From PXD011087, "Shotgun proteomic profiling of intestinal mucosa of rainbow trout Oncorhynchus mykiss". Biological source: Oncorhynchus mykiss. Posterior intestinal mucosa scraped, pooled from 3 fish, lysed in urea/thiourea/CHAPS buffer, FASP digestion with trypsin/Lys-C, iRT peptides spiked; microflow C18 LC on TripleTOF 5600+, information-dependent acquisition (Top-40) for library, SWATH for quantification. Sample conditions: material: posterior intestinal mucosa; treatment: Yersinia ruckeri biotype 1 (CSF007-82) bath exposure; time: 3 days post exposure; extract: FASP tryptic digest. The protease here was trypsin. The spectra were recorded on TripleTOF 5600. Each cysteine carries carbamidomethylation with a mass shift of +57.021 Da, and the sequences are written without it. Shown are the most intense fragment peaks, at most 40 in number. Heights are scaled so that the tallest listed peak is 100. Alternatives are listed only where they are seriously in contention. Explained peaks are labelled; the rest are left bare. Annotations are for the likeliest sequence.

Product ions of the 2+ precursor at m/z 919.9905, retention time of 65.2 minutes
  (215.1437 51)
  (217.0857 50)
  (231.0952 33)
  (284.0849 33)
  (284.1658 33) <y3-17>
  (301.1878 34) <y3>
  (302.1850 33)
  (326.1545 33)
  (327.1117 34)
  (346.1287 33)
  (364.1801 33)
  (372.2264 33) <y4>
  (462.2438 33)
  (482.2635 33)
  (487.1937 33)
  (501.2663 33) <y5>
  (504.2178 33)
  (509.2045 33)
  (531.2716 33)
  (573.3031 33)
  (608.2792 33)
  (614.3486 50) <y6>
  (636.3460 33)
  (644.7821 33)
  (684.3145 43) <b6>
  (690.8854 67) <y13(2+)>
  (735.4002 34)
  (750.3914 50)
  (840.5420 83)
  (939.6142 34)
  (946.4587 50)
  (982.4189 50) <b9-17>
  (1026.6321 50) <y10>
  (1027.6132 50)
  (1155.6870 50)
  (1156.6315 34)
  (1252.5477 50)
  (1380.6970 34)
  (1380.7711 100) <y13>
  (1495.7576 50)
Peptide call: LTEDPQESVLLLEAGPK - 0.90
PTMs: none
Elemental formula: C81H135N19O29
Theoretical neutral mass: 1837.9673 Da
Matched intensity: 29%
Cleavages seen: 7 of 16
From protein: Choline dehydrogenase (chdh, A0A060WR13)
Residues: 75-91
Precursor neutral mass: 1837.966 Da
Stretches of unproven order: L1-D4, P5-Q6, S8-L11, G15-K17